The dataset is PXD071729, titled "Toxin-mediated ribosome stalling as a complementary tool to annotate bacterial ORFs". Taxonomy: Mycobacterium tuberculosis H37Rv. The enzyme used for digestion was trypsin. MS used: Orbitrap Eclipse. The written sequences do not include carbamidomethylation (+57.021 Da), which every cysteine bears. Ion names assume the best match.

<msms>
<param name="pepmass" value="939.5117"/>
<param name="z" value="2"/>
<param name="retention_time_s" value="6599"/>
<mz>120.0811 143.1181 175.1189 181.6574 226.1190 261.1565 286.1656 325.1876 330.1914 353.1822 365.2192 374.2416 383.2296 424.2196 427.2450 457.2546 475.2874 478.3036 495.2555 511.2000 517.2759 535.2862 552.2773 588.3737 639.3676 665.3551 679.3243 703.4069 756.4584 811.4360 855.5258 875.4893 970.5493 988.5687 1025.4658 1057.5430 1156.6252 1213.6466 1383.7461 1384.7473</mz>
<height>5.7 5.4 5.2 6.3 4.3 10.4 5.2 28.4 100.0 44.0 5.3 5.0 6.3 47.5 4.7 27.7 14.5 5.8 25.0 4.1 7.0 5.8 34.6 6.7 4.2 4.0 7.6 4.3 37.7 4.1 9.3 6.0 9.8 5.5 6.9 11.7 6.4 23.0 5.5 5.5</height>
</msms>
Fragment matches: y2 (261.1565), y3 (374.2416), y4 (475.2874), y5 (588.3737), y7 (756.4584), y8 (855.5258), y9 (970.5493), y10 (1156.6252), y11 (1213.6466), y13 (1383.7461), b4 (353.1822), b5 (424.2196), b6 (495.2555), b7 (552.2773), b8 (665.3551), y18-17^2 (875.4893), a3 (226.1190), a4 (325.1876), int. PALT (383.2296), y13 13C (1384.7473)
Candidate: (pyro)-QAAVAAGIGWDVPALTINK [0.99]
Monoisotopic mass: 1877.0047 Da | Precursor mass error: +2.2 ppm | Matched intensity: 59% | Bond coverage: 13 of 18 | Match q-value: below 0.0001 | Source protein: Probable acetyl-CoA acetyltransferase (fadA4, P9WG69) | Position in protein: 68-86 | Observed mass: 1877.009 Da